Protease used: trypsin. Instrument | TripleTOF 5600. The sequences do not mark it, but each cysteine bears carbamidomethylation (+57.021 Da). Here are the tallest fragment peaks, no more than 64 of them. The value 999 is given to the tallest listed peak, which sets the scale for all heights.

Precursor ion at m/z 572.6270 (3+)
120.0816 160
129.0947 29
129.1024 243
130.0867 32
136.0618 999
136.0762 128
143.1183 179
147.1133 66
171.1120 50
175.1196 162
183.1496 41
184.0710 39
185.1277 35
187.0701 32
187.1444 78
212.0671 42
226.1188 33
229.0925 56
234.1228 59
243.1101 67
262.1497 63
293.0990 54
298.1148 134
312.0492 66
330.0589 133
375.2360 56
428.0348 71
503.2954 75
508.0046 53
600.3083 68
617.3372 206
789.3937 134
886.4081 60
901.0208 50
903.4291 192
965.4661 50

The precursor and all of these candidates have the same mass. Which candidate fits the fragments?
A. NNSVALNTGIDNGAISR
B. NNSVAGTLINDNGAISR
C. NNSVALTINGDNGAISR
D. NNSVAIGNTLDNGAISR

Choice C, NNSVALTINGDNGAISR.

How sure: confident
Fragment ions: 175.1196 [y1]; 212.0671 [b2-NH3]; 229.0925 [b2]; 243.1101 [internal-NGA]; 262.1497 [y2]; 298.1148 [b3-H2O]; 375.2360 [y3]; 503.2954 [y5]; 600.3083 [y6-NH3]; 617.3372 [y6]; 789.3937 [y8]; 886.4081 [y9-NH3]; 903.4291 [y9]